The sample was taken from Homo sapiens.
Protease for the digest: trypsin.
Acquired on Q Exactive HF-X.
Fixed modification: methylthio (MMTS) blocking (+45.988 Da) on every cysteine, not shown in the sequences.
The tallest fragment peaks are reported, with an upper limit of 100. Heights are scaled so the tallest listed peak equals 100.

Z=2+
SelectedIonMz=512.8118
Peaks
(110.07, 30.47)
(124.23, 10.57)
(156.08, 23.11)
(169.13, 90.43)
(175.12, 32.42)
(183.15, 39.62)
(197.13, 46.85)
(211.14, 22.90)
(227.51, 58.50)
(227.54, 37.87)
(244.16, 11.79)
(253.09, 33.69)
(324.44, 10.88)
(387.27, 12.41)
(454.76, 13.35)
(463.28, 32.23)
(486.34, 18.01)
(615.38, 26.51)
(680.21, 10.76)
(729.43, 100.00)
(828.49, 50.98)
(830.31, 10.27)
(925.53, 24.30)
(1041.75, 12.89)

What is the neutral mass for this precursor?
Take the m/z, subtract 1.00728, multiply what remains by 2, and you get 1023.609 Da.

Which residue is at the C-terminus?
It is arginine (R).

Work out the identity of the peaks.
175.12 is y_1 +R; 387.27 is y_3 +VI; 486.34 is y_4 +V; 615.38 is y_5 +E; 729.43 is y_6 +N; 828.49 is y_7 +V; 463.28 is y_8^2+ +P; 197.13 is b_2 +VP; 169.13 is a_2

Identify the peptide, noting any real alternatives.
VPVNEVVIR (prob. 99%)

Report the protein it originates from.
Pentatricopeptide repeat-containing protein 1, mitochondrial (PTCD1, O75127), residues 618 to 626.

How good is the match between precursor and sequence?
Compared with the calculated m/z (512.8111), the error amounts to +1.3 ppm.